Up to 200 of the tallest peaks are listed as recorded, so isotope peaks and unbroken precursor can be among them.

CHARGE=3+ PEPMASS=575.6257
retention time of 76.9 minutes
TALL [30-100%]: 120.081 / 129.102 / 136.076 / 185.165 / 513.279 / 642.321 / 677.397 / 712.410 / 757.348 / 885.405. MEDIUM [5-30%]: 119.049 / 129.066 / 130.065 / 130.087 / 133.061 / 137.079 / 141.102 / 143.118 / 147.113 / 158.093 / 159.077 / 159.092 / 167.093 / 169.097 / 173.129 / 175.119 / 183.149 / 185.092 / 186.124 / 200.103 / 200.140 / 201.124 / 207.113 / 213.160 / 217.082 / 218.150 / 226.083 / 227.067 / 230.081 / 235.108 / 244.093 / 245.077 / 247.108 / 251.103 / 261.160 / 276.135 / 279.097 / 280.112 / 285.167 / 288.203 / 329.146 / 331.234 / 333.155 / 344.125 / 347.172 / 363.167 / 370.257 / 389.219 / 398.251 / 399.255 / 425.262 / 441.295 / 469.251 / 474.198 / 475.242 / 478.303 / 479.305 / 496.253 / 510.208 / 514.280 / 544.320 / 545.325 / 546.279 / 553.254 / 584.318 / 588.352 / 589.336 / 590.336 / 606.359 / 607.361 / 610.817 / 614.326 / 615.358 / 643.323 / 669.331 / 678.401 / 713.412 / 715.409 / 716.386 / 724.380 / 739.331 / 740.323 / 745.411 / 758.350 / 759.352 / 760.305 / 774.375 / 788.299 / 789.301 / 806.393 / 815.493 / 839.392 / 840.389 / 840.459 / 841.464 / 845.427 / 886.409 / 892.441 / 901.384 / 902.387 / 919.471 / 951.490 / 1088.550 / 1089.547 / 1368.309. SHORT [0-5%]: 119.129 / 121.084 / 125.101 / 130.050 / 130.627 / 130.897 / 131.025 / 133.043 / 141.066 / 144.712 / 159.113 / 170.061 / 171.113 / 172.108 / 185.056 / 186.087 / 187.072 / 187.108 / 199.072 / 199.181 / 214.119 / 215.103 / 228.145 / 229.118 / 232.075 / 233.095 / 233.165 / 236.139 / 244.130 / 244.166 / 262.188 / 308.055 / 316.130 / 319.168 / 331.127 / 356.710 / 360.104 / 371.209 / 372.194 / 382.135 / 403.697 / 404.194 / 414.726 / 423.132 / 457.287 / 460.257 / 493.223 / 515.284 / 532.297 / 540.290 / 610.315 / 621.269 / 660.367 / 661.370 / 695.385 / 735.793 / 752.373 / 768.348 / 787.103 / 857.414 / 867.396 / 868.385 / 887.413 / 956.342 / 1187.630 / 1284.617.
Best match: RAGLDEDQYAQFLAK
Estimated confidence: 99%
Modifications: none
Calculated monoisotopic mass: 1723.8529 Da
Error: +1.3 ppm
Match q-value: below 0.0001
Measured neutral mass: 1723.855 Da
Peak assignments:
120.08,imm F
121.08,imm F iso1
129.07,int AG
129.10,y1-H2O
130.09,y1-NH3
136.08,imm Y
137.08,imm Y iso1
143.12,int GL-CO
147.11,y1
171.11,int GL
172.11,int AQ-CO
200.10,int AQ
200.14,y2-H2O
201.12,y2-NH3
207.11,int YA-CO
217.08,int DE-CO
218.15,y2
227.07,int DE-H2O
228.15,b2
229.12,int LD
233.17,int FL-CO
235.11,int YA
244.09,int DQ
245.08,int DE
261.16,int FL
276.14,int QF
285.17,b3
331.23,y3
347.17,int AQF
360.10,int DED
363.17,int QYA
370.26,a4
389.22,int QFL
398.25,b4
399.26,b4 iso1
460.26,int AQFL
478.30,y4
479.31,y4 iso1
496.25,b5-NH3
513.28,b5
514.28,b5 iso1
515.28,b5 iso2
589.34,y5-NH3
590.34,y5-NH3 iso1
606.36,y5
607.36,y5 iso1
614.33,a6
642.32,b6
643.32,b6 iso1
660.37,y6-NH3
677.40,y6
678.40,y6 iso1
739.33,b7-H2O
740.32,b7-NH3
757.35,b7
758.35,b7 iso1
759.35,b7 iso2
840.46,y7
841.46,y7 iso1
857.41,a8
867.40,b8-H2O
868.39,b8-NH3
885.41,b8
886.41,b8 iso1
887.41,b8 iso2
951.49,y8-NH3
Apparently also in the isolation window: NAFAC[+57.0215]FDEEGSGVIHEDHLR, charge 4, m/z 576.51; its peaks: y1 175.12, b2 186.09, y2 288.20, b3 333.16, b4 404.19, y3 425.26, y4 540.29, y5 669.33, y6 806.39, y7 919.47

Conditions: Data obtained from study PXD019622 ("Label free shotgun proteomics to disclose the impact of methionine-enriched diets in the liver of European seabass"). Sample source (organism): Dicentrarchus labrax. Experimental condition: material: liver; time: 85 days of feeding. The peptides come from proteins digested with trypsin. Mass spectrometer: Q Exactive.